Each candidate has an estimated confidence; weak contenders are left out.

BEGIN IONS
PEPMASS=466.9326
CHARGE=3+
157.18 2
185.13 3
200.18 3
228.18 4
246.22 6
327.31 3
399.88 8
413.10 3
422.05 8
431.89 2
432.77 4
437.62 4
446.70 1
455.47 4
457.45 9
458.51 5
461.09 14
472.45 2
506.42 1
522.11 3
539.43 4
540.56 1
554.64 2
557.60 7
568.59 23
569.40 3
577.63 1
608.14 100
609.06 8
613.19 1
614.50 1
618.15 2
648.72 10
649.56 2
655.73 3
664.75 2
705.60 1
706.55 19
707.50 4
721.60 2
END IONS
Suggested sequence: ALTAAEEKLPEVK (0.99)
Molecular formula: C62H107N15O21 | Explained intensity: 56% | From protein: 60S ribosomal protein L13a (SELMODRAFT_166650, D8QZG6) | Residues: 186-198 | Species: Selaginella moellendorffii | Precursor neutral mass: 1397.776 Da | Stretches of unproven order: A1-L2, T3-A4, A5-E6, E7-E11, V12-K13
Peak labels: 246.22 y2, 422.05 y7²⁺, 522.11 y9²⁺, 608.14 y11²⁺, 185.13 b2, 228.18 y2-H2O, 568.59 b11-H2O²⁺, 461.09 parent-H2O³⁺

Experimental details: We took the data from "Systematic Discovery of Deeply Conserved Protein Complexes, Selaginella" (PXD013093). Species of origin: Selaginella moellendorffii. Sample conditions: run type: fraction series; material: green tissue; extract: native protein extract, size exclusion chromatography; fraction: SEC fraction 05. Protein cleavage by trypsin. The measurements were made on Orbitrap Fusion Lumos. Fragment tolerance: 0.5 m/z.